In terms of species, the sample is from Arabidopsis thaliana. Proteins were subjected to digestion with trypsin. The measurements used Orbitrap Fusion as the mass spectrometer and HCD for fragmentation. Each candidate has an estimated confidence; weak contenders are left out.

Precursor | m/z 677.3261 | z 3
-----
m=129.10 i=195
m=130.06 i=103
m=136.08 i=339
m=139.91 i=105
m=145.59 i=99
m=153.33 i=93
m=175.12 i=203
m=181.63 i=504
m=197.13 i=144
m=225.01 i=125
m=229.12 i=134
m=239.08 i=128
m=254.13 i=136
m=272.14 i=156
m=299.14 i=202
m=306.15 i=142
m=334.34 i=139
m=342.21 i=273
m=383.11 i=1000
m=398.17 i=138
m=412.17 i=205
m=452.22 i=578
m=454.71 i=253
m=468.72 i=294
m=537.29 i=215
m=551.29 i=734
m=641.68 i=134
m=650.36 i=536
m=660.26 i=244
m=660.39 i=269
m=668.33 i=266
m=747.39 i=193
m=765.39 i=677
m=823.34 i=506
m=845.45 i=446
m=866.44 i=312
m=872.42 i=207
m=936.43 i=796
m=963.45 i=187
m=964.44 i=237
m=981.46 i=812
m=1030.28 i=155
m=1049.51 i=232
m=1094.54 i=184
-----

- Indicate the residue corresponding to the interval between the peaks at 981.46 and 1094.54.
  The interval measures 113.08 and matches leucine or isoleucine (L/I), residue mass 113.08.

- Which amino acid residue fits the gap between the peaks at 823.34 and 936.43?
  Between the peaks lies a gap of 113.09, matching leucine or isoleucine (L/I), for which the residue mass is 113.08.

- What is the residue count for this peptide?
  Residues: 17.

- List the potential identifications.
  SM[+15.9949]GRPDYLLDTDVVYNR (confidence 99%)

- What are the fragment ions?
  136.08: immonium Y
175.12: y1
272.14: y2-NH3
412.17: b7²⁺
452.22: y3
468.72: b8²⁺
551.29: y4
650.36: y5
765.39: y6
823.34: b7
866.44: y7
872.42: b8-CH4SO
936.43: b8
963.45: y8-H2O
964.44: y8-NH3
981.46: y8
1049.51: b9
1094.54: y9

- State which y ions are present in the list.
  y1, y3, y4, y5, y6, y7, y8 and y9.

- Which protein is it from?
  Ubiquitin C-terminal hydrolase 13 (UBP13, Q84WU2), residues 1055 to 1071; the same sequence is also encoded elsewhere (other genes: 3).